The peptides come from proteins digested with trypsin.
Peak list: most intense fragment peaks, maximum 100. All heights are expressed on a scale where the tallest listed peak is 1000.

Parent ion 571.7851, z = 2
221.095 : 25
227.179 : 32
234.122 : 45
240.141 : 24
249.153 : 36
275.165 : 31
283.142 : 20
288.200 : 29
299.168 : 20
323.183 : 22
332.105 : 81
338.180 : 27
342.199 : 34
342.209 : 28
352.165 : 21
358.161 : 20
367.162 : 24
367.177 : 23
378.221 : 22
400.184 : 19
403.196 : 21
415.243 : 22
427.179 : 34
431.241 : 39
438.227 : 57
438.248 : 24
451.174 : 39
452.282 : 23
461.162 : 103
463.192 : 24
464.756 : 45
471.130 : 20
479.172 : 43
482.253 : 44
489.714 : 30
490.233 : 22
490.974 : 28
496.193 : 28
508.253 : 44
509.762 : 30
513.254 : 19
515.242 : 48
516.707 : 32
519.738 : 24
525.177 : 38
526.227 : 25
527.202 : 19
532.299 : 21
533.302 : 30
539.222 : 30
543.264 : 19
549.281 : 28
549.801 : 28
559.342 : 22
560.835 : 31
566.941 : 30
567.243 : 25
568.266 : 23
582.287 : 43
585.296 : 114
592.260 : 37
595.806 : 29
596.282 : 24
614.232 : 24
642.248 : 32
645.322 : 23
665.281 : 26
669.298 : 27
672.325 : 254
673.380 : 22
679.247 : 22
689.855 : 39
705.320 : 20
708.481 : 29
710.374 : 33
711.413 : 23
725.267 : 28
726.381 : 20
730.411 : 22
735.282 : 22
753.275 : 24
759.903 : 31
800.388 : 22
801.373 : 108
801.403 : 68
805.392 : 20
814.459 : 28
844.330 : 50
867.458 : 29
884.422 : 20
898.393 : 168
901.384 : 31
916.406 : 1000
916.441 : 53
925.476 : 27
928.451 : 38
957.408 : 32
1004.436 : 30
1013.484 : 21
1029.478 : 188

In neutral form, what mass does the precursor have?
From (m/z − 1.00728) × 2 we get 1141.556 Da.

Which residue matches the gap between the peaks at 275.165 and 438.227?
With a residue mass of 163.063, tyrosine (Y) matches the gap of 163.062.

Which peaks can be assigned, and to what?
y2 (275.165), y3 (438.227), y4 (585.296), y5 (672.325), y6 (801.373), y7 (916.406), y8 (1029.478), y8^2+ (515.242), b2 (227.179), b3 (342.199), y4-17 (568.266), y7-18 (898.393), internal-DES (332.105), internal-DESF (479.172), internal-SFYQ (526.227)

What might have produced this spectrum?
IIDESFYQK, high, 99%